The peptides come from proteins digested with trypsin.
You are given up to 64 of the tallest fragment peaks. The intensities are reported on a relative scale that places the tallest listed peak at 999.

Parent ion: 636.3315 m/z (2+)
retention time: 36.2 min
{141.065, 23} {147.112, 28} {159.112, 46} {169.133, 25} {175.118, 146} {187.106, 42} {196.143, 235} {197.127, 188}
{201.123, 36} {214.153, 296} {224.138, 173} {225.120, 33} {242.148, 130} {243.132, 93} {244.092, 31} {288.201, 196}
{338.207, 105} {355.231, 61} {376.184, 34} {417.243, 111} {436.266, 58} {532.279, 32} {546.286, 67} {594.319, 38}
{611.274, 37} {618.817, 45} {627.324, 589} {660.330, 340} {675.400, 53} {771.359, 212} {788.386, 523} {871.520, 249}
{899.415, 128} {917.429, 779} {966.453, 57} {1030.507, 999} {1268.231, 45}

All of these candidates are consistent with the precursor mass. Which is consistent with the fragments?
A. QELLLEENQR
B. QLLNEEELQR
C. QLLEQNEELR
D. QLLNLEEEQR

Choice C, QLLEQNEELR.

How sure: confident
Peak annotations:
ion	m/z
y1	175.118
a2	214.153
b2-H2O	224.138
b2-NH3	225.120
b2	242.148
int. LE	243.132
int. NE	244.092
y2	288.201
b3-NH3	338.207
b3	355.231
y3	417.243
y4	546.286
b5-H2O	594.319
precursor-H2O++	627.324
y5	660.330
y6-NH3	771.359
y6	788.386
y7-H2O	899.415
y7	917.429
b8-H2O	966.453
y8	1030.507